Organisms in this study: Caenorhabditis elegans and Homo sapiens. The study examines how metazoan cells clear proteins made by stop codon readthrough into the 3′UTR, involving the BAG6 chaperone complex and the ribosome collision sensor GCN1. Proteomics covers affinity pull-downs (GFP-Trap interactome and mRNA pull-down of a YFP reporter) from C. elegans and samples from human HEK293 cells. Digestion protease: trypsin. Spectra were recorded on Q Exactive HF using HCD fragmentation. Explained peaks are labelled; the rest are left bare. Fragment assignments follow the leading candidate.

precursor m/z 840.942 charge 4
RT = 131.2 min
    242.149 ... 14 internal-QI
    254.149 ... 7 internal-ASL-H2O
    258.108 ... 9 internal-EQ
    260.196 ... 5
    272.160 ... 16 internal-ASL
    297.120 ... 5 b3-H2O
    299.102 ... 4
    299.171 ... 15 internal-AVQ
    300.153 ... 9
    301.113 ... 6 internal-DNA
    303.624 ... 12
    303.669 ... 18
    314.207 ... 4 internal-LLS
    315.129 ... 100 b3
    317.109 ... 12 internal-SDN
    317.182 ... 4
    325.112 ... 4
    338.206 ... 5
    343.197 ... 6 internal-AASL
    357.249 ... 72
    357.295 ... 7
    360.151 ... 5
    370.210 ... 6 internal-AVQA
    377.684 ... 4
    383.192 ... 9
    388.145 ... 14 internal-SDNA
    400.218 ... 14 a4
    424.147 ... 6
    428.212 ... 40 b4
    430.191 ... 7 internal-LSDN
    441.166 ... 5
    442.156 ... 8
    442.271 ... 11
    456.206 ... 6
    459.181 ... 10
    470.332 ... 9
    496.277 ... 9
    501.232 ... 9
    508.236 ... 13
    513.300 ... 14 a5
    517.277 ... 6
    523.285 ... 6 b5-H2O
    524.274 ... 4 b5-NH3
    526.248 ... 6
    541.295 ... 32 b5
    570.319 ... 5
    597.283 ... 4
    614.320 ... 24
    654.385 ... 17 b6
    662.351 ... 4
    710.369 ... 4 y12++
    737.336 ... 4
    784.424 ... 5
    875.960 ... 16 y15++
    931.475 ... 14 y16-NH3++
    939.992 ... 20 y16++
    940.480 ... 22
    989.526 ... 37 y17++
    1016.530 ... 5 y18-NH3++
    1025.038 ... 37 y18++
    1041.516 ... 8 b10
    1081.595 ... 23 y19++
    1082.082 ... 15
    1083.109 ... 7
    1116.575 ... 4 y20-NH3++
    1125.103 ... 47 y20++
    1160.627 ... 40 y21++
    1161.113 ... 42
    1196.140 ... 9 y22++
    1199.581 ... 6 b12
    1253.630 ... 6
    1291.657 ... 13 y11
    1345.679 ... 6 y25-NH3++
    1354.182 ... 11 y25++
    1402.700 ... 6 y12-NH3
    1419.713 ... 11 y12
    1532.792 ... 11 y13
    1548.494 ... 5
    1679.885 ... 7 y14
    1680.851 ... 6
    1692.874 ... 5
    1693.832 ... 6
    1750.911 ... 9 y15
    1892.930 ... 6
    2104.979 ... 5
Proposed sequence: GEQILLSDNAASLAVQAFLQM[Oxidation]CNLPIKVVCR 70% / GEQILLSDNAASLAVQAFLQMCNLP[Oxidation]IKVVCR 25%
The fragments leave the site open.
Organism: Homo sapiens